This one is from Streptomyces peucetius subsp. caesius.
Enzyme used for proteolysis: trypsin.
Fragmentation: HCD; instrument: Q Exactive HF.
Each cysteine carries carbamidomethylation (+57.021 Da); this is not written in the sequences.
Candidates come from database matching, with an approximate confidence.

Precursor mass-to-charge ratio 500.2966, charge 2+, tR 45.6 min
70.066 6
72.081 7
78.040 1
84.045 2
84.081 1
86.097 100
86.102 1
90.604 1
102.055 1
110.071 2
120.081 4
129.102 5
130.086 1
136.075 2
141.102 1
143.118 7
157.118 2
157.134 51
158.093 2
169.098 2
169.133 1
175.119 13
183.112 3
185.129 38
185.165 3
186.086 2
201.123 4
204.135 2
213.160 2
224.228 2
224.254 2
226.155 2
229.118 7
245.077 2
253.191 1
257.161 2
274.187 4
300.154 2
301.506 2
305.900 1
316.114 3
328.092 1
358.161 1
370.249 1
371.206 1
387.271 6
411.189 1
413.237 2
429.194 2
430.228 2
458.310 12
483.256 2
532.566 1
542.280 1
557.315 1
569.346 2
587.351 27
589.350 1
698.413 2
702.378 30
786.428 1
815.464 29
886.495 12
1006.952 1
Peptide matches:
1. LALDEALVR	99%
PTMs: none; Elemental formula: C44H78N12O14; Precursor mass error: +2.6 ppm; Share of listed intensity explained: 84%; Cleavages seen: 8 of 8; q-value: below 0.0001; Order taken from the database: none
What each peak is: {"72.081": "immonium V", "84.045": "immonium E-H2O", "86.097": "immonium L/I", "102.055": "immonium E", "157.134": "a2", "158.093": "y1-NH3", "175.119": "y1", "185.129": "b2", "185.165": "LV-CO internal", "201.123": "LD-CO internal", "213.160": "LV internal", "229.118": "LD internal", "245.077": "DE internal", "257.161": "y2-NH3", "274.187": "y2", "300.154": "ALD internal", "316.114": "DEA internal", "358.161": "LDE internal", "370.249": "y3-NH3", "387.271": "y3", "413.237": "b4", "429.194": "ALDE internal", "458.310": "y4", "542.280": "b5", "569.346": "y5-H2O", "587.351": "y5", "702.378": "y6", "815.464": "y7", "886.495": "y8"}